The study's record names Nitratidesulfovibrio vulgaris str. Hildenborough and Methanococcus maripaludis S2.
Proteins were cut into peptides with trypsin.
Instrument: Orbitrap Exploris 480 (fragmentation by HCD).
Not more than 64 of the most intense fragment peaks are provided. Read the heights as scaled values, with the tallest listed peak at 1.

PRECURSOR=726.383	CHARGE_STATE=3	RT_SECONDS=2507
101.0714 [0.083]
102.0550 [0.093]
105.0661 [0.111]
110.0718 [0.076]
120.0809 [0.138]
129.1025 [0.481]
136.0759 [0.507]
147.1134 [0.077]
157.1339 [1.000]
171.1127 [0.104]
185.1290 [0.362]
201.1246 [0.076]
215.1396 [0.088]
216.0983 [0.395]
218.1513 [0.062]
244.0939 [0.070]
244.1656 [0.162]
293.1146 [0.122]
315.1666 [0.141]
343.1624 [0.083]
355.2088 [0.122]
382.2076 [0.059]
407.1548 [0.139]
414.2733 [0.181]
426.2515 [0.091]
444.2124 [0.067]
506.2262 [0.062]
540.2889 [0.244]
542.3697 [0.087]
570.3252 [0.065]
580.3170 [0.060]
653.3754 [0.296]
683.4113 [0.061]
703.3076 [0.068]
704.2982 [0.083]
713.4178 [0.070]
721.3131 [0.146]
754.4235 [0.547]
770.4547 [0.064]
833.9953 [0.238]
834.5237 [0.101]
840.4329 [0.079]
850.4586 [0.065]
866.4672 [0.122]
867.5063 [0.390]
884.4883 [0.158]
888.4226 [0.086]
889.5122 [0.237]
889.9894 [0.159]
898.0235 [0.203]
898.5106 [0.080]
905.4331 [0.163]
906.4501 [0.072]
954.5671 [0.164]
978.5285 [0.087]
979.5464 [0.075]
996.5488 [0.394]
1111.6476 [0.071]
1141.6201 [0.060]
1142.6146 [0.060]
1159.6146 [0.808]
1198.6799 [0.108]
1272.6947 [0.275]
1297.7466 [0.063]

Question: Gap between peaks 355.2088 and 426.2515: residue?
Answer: The separation is 71.0427, consistent with alanine (A) at residue mass 71.0371.

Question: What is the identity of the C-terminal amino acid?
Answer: Lysine (K)

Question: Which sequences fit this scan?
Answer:
1. AISQVENYIYELTINAHAK, probability 99%

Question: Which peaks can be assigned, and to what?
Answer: 157.1339 is a2; 1159.6146 is y10; 754.4235 is y7; 136.0759 is imm(Y); 129.1025 is y1-H2O; 216.0983 is int(SQ); 996.5488 is y9; 867.5063 is y8; 185.1290 is b2; 653.3754 is y6; 1272.6947 is y11; 540.2889 is y5; 905.4331 is b8; 244.1656 is a3; 315.1666 is int(SQV); 407.1548 is int(ENY); 355.2088 is y3; 293.1146 is int(YE); 102.0550 is imm(E); 426.2515 is y4; 215.1396 is int(LT); 978.5285 is y9-H2O; 888.4226 is b8-NH3; 101.0714 is imm(Q); 343.1624 is int(VEN); 147.1134 is y1; 201.1246 is y2-NH3; 110.0718 is imm(H); 244.0939 is int(EN); 444.2124 is int(SQVE); 218.1513 is y2; 506.2262 is int(VENY); 580.3170 is y10++; 1142.6146 is y10-H2O M+1; 1141.6201 is y10-H2O; 382.2076 is b4-H2O

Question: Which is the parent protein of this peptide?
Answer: Shedu protein SduA C-terminal domain-containing protein (MMP0754, Q6LZ75, Methanococcus maripaludis), residues 343 to 361.